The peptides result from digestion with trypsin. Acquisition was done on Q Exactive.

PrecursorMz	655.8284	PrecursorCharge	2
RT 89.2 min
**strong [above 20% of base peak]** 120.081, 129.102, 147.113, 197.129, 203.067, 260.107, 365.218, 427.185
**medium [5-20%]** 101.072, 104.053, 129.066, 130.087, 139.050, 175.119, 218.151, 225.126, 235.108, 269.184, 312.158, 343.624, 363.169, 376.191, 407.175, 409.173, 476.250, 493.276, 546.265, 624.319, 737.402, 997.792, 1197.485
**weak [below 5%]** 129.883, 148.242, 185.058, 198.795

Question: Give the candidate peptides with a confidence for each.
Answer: (pyro)-QISDFLMQFAK, probability 0.99

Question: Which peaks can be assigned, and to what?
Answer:
101.072 immonium Q
104.053 immonium M
120.081 immonium F
129.102 y1-H2O+
130.087 y1-NH3+
147.113 y1+
185.058 internal-SD-H2O
197.129 a2+
203.067 internal-SD
218.151 y2+
225.126 b2+
260.107 internal-MQ
312.158 b3+
365.218 y3+
376.191 internal-DFL
407.175 internal-MQF
409.173 b4-H2O+
427.185 b4+
476.250 y4-NH3+
493.276 y4+
624.319 y5+
737.402 y6+

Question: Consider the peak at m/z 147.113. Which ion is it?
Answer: Peak m/z 147.113 -> y1+: the last residue (K), charge 1+.

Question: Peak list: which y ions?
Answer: y1, y2, y3, y4, y5 and y6.

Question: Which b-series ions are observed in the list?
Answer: b2, b3 and b4.